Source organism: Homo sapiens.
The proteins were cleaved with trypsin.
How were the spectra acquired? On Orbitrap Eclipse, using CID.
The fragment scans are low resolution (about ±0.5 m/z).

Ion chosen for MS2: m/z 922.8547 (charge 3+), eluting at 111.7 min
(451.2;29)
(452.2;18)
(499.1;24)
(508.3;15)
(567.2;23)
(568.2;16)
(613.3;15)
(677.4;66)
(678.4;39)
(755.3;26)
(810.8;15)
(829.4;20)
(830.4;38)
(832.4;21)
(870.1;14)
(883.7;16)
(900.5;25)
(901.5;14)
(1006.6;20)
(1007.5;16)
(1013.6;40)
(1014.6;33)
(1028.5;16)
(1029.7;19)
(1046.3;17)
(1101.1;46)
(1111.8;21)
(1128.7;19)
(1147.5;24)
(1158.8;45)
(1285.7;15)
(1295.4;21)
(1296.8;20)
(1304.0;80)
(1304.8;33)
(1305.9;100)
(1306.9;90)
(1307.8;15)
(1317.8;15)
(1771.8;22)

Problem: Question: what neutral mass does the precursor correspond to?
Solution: That works out to 2765.542 Da: (m/z − 1.00728) × 3.

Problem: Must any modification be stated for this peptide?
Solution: Yes. Mods: a TMTpro tag on the N-terminus, a TMTpro tag on K14 and a TMTpro tag on K15.

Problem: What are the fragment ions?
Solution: 451.2 is y1, 883.7 is y2, 499.1 is y3^2+, 1111.8 is y4, 613.3 is y5^2+, 677.4 is y6^2+, 870.1 is y9^2+, 567.2 is b2, 829.4 is b4, 900.5 is b5, 1028.5 is b6, 1285.7 is b8, 1158.8 is b14^2+, 901.5 is b5 M+1

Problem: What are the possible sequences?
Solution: [TMTpro]-FDYVAQQEQELDIK[TMTpro]K[TMTpro] (0.99)